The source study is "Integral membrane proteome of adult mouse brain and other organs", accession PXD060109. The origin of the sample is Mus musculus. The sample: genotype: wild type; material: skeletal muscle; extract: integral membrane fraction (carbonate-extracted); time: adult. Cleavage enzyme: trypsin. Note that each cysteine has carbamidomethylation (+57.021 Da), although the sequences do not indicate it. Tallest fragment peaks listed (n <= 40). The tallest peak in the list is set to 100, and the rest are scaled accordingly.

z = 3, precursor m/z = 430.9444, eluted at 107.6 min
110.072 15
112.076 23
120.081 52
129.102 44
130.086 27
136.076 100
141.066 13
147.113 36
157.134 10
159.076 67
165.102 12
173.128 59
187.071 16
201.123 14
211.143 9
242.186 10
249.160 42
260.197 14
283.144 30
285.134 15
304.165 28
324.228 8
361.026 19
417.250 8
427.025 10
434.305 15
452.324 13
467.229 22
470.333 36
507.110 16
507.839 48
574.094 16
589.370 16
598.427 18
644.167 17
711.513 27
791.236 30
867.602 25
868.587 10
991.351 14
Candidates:
1. LYFK(fo)IKPLLK | 90%
Modifications: formylation on K4
Elemental formula: C66H107N13O13
Precursor mass error: +0.2 ppm
Explained intensity: 60%
Backbone bonds with an ion: 8 of 9
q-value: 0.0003
Residues whose order the peaks leave open: P7-L8
Ion assignments: y1 +K at 147.113, y2 +L at 260.197, y4 +PL at 470.333, y5 +K at 598.427, y6 +I at 711.513, y7 +K(fo) at 867.602, y7^2+ at 434.305, y8^2+ +F at 507.839, y9^2+ +Y at 589.370, y1-H2O at 129.102, y1-NH3 at 130.086, y2-H2O at 242.186, y4-H2O at 452.324, a2 at 249.160, internal PL at 211.143, internal FK(fo) at 304.165, internal PLL at 324.228, internal FK(fo)I at 417.250, internal YFK(fo) at 467.229, immonium F at 120.081, immonium Y at 136.076